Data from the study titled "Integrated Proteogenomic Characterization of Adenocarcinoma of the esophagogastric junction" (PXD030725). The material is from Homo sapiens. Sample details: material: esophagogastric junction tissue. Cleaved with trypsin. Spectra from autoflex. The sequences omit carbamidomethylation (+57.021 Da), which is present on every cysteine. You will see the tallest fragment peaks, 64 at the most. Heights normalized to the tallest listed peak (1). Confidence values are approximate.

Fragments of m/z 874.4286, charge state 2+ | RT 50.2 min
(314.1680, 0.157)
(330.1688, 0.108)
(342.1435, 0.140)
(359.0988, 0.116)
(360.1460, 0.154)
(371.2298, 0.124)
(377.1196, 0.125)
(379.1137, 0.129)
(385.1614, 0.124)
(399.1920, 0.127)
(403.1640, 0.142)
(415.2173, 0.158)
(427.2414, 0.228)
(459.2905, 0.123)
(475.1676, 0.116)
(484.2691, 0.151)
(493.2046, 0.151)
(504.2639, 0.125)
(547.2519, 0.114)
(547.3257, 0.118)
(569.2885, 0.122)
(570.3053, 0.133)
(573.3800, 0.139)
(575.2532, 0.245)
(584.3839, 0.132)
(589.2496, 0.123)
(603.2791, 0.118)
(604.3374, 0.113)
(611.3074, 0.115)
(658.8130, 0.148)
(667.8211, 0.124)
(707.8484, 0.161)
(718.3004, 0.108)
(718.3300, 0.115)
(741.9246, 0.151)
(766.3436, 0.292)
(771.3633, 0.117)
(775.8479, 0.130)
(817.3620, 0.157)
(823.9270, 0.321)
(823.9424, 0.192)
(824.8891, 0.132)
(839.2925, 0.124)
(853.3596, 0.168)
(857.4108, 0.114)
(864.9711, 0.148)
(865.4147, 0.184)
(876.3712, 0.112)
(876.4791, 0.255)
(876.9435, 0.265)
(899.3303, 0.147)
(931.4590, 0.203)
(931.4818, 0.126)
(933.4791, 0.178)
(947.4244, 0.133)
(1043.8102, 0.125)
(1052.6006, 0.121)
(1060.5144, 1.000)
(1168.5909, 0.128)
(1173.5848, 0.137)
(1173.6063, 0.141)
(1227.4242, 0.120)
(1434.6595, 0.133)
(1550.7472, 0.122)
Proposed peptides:
- VVDTCLEEDDLQALK (0.99)
PTMs: only the fixed ones | Theoretical neutral mass: 1746.8346 Da | Error: +4.6 ppm | Share of listed intensity explained: 32% | Cleavages seen: 7 of 14 | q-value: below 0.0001 | Source protein: Protein transport protein Sec23B (SEC23B, Q15437) | Protein positions: 134-148 | Taxon: Homo sapiens | Neutral mass: 1746.843 Da
Assigned peaks:
  1060.5144 y9
  766.3436 y13-H2O(2+)
  575.2532 b5
  865.4147 parent-H2O(2+)
  415.2173 b4
  314.1680 b3
  817.3620 b7
  658.8130 y11-NH3(2+)
  403.1640 CLE internal
  1173.6063 y10
  1434.6595 y12
  824.8891 y14(2+)
  931.4818 y8
  459.2905 y4
  547.2519 a5